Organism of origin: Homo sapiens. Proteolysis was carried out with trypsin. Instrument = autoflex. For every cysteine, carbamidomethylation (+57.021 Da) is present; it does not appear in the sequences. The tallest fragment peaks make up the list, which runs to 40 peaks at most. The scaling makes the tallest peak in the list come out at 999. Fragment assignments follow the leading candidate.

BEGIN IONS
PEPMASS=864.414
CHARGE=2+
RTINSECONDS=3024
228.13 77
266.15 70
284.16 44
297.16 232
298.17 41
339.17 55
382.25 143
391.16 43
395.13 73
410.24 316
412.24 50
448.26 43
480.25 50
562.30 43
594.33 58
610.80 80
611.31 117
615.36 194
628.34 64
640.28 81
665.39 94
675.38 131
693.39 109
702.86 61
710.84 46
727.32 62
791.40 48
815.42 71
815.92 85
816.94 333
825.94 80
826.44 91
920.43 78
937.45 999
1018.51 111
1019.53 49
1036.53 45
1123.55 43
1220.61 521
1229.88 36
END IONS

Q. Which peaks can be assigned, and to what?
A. 480.25 = y4 | 640.28 = y5 | 727.32 = y6 | 937.45 = y8 | 1036.53 = y9 | 1123.55 = y10 | 1220.61 = y11 | 610.80 = y11(2+) | 228.13 = b2 | 395.13 = b3 | 920.43 = y8-NH3 | 1018.51 = y9-H2O | 297.16 = b3-H3PO4 | 410.24 = b4-H3PO4 | 594.33 = b6-H3PO4 | 693.39 = b7-H3PO4 | 815.42 = prec-H3PO4(2+) | 266.15 = internal-PSV-H2O | 284.16 = internal-PSV | 611.31 = y11(2+) 13C | 815.92 = prec-H3PO4(2+) 13C

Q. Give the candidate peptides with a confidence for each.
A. {"VQS(+79.97)LPSVPLSCAAYR": "99%"}

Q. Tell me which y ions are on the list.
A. y4, y5, y6, y8, y9, y10 and y11.

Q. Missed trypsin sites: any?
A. Missed cleavages: none.